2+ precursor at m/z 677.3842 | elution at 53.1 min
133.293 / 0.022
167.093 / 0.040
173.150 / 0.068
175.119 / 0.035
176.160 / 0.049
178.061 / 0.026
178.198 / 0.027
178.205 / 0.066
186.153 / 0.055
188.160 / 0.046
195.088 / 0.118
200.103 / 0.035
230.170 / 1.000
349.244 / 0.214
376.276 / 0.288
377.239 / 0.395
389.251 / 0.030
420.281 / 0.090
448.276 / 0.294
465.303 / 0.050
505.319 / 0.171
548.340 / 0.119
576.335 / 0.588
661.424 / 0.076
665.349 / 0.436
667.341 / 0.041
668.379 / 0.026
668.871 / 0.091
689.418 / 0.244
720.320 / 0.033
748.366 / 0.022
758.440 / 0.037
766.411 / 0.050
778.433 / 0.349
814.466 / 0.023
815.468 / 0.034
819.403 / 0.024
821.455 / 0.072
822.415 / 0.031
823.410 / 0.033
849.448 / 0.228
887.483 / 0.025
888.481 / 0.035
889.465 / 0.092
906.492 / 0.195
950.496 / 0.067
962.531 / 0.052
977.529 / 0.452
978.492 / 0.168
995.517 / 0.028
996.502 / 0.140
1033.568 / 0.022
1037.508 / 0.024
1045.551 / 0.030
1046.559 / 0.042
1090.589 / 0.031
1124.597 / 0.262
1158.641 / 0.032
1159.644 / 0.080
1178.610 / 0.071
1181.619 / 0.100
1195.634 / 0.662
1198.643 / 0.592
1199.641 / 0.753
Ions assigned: 376.276 -> y1 +K[TMT6plex]; 505.319 -> y2 +E; 665.349 -> y3 +C[Carbamidomethyl]; 778.433 -> y4 +L; 906.492 -> y5 +Q; 977.529 -> y6 +A; 377.239 -> b1 +[TMT6plex]-F; 448.276 -> b2 +A; 576.335 -> b3 +Q; 689.418 -> b4 +L; 849.448 -> b5 +C[Carbamidomethyl]; 978.492 -> b6 +E; 888.481 -> y5-H2O; 889.465 -> y5-NH3; 349.244 -> a1; 420.281 -> a2; 548.340 -> a3; 661.424 -> a4; 821.455 -> a5; 950.496 -> a6; 668.379 -> prec-H2O++; 668.871 -> prec-NH3++; 200.103 -> int AQ; 230.170 -> cleaved tag
First choice: [TMT6plex]-FAQLC[Carbamidomethyl]EK[TMT6plex] (confidence 99%)
Chemical formula: C55[13C]8H102N12[15N]2O16S | Calculated mass: 1352.7528 Da | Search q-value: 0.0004 | Observed mass: 1352.754 Da

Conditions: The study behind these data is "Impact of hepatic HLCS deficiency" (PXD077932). This one is from Mus musculus. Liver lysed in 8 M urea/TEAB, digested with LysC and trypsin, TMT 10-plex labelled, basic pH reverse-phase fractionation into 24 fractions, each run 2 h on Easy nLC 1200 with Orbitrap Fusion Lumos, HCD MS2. Recorded for this sample: run type: fraction series; material: liver; genotype: Hlcs floxed; time: 24 h fasted; tmt mix: eGFP-injected control and iCre-injected Hlcs liver knockout; fraction: 9. The proteins had been digested by trypsin. The fragmentation method was HCD, and the measurements were made on Orbitrap Fusion Lumos.